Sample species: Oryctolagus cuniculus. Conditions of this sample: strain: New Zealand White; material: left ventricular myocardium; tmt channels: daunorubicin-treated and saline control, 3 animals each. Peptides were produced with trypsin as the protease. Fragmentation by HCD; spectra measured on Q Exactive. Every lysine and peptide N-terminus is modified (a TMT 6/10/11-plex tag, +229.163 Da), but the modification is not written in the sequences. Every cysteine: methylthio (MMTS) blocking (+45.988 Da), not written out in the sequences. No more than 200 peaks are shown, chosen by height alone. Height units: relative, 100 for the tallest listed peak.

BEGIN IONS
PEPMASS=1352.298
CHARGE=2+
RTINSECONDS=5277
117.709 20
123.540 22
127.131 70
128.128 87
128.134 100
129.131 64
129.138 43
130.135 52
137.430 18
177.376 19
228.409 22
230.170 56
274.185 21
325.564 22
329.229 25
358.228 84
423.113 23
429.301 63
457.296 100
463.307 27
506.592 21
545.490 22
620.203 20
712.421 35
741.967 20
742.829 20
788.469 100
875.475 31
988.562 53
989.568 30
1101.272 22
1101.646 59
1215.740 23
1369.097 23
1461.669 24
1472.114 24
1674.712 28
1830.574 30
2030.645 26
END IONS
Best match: AGVPASYLLIPAASYVLPEVSK
Match probability: 0.90
Mods: only the fixed ones; Elemental formula: C122[13C]8H209N25[15N]2O34; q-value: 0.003; Neutral mass: 2702.581 Da; Stretches of unproven order: A1-G2, P4-S6, I10-L17, P18-V20, S21-K22
Peak labels: 457.296 (b3); 788.469 (y5); 128.134 (tag reporter); 128.128 (tag reporter); 358.228 (b2); 127.131 (tag reporter); 129.131 (tag reporter); 429.301 (a3); 1101.646 (b9); 230.170 (tag ion); 988.562 (b8); 130.135 (tag reporter); 129.138 (tag reporter); 712.421 (b6); 875.475 (b7); 989.568 (b8 isotope); 463.307 (y2)